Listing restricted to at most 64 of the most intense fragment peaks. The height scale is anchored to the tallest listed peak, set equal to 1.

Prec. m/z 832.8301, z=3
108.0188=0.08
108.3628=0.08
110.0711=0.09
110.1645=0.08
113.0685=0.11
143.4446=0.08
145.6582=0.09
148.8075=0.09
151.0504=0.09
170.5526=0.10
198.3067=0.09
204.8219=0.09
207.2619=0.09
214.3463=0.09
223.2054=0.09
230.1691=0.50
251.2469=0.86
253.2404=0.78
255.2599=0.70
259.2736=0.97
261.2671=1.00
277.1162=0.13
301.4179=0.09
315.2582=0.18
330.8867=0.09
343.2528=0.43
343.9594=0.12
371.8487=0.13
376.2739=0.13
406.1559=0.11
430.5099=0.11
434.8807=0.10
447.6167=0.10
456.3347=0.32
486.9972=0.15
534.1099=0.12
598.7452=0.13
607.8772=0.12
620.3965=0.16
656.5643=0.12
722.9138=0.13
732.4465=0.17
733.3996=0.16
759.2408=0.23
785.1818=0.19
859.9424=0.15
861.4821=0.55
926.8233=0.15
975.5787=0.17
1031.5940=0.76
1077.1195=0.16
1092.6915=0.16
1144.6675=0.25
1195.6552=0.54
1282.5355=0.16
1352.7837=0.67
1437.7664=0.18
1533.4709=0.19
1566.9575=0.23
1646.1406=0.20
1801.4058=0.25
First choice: (+229.16)-LIFEELGIPYK(+229.16)DMIK(+229.16)
Reliability: 0.99
Modified residues: a TMT 6/10/11-plex tag on the N-terminus, a TMT 6/10/11-plex tag on K11 and a TMT 6/10/11-plex tag on K15; Molecular formula: C110[13C]12H197N20[15N]3O29S; Intensity explained: 31%; Bond coverage: 9 of 14; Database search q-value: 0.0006; Taxon: Mytilus galloprovincialis; Neutral mass: 2495.468 Da
Identified fragments: b7 1031.5940, y7 1352.7837, b5 861.4821, tag ion 230.1691, b1 343.2528, b2 456.3347, b8 1144.6675, a1 315.2582, b4 732.4465, int PYK(+229.16)D 733.3996, y3 620.3965, y5 1092.6915, y1 376.2739, int FEE 406.1559

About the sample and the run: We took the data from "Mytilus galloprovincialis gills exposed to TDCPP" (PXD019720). The sample was sourced from Mytilus galloprovincialis. Protease: trypsin. Measurements were performed with LTQ Orbitrap Elite as the instrument.